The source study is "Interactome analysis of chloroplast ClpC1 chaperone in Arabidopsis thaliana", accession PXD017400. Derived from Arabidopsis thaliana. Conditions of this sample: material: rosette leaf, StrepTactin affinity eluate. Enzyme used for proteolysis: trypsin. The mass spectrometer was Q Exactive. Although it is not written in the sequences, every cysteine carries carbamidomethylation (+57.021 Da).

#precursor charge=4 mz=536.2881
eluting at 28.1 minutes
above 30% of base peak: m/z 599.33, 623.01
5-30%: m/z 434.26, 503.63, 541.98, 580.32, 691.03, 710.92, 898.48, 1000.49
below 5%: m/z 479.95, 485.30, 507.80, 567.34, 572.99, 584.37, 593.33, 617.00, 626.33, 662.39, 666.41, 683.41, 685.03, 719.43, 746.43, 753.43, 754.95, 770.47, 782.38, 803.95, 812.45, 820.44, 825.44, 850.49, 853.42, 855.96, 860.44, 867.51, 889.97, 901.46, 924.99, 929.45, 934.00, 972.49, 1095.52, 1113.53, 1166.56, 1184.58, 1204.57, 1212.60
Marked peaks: 485.30 [y4], 584.37 [y5 +V], 770.47 [y7 +SV], 867.51 [y8 +P], 434.26 [y8(2+)], 507.80 [y9(2+) +F], 719.43 [y13(2+)], 479.95 [y13(3+)], 754.95 [y14(2+) +A], 503.63 [y14(3+)], 812.45 [y15(2+) +D], 541.98 [y15(3+)], 580.32 [y16(3+) +D], 898.48 [y17(2+) +G], 599.33 [y17(3+)], 934.00 [y18(2+) +A], 623.01 [y18(3+)], 691.03 [y20(3+) +GF], 567.34 [y5-NH3], 666.41 [y6-NH3], 753.43 [y7-NH3], 850.49 [y8-NH3], 662.39 [y12-NH3(2+)], 710.92 [y13-NH3(2+)], 746.43 [y14-NH3(2+)], 803.95 [y15-NH3(2+)], 889.97 [y17-NH3(2+)], 924.99 [y18-H2O(2+)]
Peptide: AGFAGDDAPRAVFPSVVGRPR, near certain, 99%
Elemental formula: C95H148N30O27
Calculated monoisotopic mass: 2141.1130 Da
Bonds covered: 12 of 20
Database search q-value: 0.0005
Order not fixed by the main ion series: G2-F3, P9-V12, S15-V16, G18-R21